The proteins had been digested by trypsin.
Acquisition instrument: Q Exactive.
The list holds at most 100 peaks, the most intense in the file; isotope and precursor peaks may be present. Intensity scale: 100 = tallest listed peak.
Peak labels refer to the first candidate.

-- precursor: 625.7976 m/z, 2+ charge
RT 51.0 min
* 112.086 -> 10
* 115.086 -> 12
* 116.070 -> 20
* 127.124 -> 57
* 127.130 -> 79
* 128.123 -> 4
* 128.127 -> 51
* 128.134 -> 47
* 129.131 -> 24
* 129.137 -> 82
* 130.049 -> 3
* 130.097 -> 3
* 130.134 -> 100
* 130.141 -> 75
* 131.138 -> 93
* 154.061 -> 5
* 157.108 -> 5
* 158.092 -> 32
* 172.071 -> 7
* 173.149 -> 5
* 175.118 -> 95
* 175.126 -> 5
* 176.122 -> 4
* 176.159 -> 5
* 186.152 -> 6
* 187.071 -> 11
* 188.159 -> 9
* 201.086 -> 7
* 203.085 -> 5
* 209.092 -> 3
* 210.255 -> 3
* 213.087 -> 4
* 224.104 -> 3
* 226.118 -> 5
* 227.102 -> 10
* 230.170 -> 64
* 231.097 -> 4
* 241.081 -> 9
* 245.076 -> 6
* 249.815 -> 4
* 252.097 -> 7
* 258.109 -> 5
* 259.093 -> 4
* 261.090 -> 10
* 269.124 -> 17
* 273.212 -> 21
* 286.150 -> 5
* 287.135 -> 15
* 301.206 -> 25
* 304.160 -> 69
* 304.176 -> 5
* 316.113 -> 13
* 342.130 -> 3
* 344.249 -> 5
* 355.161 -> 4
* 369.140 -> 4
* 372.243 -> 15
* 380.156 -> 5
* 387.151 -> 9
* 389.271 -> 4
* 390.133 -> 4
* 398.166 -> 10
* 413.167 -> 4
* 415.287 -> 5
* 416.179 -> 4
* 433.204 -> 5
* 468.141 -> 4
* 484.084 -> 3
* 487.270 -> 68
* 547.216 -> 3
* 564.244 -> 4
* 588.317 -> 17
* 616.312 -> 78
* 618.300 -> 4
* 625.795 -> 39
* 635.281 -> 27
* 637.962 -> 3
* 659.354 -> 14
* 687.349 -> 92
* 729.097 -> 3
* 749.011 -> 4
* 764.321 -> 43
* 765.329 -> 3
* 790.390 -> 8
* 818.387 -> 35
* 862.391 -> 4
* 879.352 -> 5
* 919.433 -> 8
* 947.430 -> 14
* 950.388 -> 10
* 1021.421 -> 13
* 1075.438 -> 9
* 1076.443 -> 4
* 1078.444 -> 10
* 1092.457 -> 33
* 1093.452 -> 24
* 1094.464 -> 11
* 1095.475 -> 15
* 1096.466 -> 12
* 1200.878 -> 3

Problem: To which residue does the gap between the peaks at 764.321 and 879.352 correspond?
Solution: The observed gap, 115.031, agrees with the residue mass of aspartate (D), 115.027.

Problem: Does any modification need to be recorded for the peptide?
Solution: Yes, namely a TMT 6/10/11-plex tag on the N-terminus.

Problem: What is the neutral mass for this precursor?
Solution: It is 1249.581 Da, since (m/z − 1.00728) × 2 gives that value.

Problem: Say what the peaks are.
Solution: y1 +R (175.118), y2 +E (304.160), y3 +E (433.204), y4 +M (564.244), y5 +A (635.281), y6 +E (764.321), y7 +D (879.352), y8 +A (950.388), b1 +(+229.16)-A (301.206), b2 +A (372.243), b3 +D (487.270), b4 +E (616.312), b5 +A (687.349), b6 +M (818.387), b7 +E (947.430), y1-H2O (157.108), y1-NH3 (158.092), y2-H2O (286.150), y2-NH3 (287.135), y3-NH3 (416.179), y4-NH3 (547.216), a1 (273.212), a2 (344.249), a4 (588.317), a5 (659.354), a6 (790.390), a7 (919.433), precursor++ (625.795), internal-AD (187.071), internal-EA (201.086), internal-AM (203.085), internal-EE-CO (231.097), internal-EE-H2O (241.081), internal-DE (245.076), internal-EE (259.093), internal-ME (261.090), internal-ADE (316.113), internal-ADEA (387.151), internal-MEE (390.133), imm R-NH3 (112.086), tag ion (230.170), reporter (127.124), reporter (127.130), reporter (128.123), reporter (128.127), reporter (128.134), reporter (129.131), reporter (129.137), reporter (130.134), reporter (130.141), reporter (131.138), y1 13C (176.122), y6 13C (765.329)

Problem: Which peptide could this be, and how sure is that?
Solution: (+229.16)-AADEAMEER, probability 99%